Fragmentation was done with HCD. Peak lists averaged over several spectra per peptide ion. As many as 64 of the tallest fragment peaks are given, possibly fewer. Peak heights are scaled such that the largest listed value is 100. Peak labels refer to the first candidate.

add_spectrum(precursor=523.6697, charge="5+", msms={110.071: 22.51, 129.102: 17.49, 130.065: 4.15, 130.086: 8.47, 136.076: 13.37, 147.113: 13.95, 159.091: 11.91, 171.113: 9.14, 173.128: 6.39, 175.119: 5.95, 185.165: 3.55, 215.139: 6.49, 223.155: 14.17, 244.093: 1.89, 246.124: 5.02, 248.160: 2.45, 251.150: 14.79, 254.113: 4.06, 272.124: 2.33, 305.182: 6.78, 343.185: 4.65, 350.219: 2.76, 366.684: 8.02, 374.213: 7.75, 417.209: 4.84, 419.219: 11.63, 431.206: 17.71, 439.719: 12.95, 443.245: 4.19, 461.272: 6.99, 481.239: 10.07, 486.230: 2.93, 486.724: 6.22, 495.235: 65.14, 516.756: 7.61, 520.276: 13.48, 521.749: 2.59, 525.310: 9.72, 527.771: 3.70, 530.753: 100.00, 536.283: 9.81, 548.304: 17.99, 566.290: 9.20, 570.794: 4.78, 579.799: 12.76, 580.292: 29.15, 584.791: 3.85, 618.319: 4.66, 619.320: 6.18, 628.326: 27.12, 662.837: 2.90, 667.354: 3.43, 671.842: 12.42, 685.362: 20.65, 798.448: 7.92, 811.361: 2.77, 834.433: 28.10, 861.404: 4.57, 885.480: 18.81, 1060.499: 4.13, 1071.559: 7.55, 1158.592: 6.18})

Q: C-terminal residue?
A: Lysine, symbol K.

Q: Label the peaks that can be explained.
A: 147.113 y(1)+, 248.160 y(2)+, 305.182 y(3)+, 461.272 y(5)+, 548.304 y(6)+, 685.362 y(7)+, 343.185 y(7)++, 798.448 y(8)+, 885.480 y(9)+, 443.245 y(9)++, 1071.559 y(10)+, 536.283 y(10)++, 1158.592 y(11)+, 579.799 y(11)++, 628.326 y(12)++, 419.219 y(12)+++, 671.842 y(13)++, 251.150 b(2)+, 350.219 b(3)+, 618.319 b(5)+, 366.684 b(6)++, 861.404 b(7)+, 431.206 b(7)++, 495.235 b(8)++, 1060.499 b(9)+, 530.753 b(9)++, 580.292 b(10)++, 129.102 y(1)-H2O+, 130.086 y(1)-NH3+, 667.354 y(7)-H2O+, 527.771 y(10)-NH3++, 570.794 y(11)-H2O++, 619.320 y(12)-H2O++, 662.837 y(13)-H2O++, 486.230 b(8)-H2O++, 486.724 b(8)-NH3++, 521.749 b(9)-H2O++, 223.155 a(2)+, 171.113 int(AV), 244.093 int(NE), 254.113 int(SPS-H2O), 272.124 int(SPS), 110.071 imm. H, 159.091 imm. W

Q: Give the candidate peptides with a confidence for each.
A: HIVMHNEQAVISPSWSIHSGVGTK
Chance of being right: 0.99
Alternative assignments: none in contention

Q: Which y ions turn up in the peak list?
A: y1, y2, y3, y5, y6, y7, y8, y9, y10, y11, y12 and y13.

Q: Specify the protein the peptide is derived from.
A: 4-deoxy-L-threo-5-hexosulose-uronate ketol-isomerase (kduI, Q46938), residues 228 to 251.

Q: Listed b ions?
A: b2, b3, b5, b6, b7, b8, b9 and b10.

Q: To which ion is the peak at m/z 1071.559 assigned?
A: Peak m/z 1071.559 -> y(10)+: the last 10 residues (WSIHSGVGTK), charge 1+.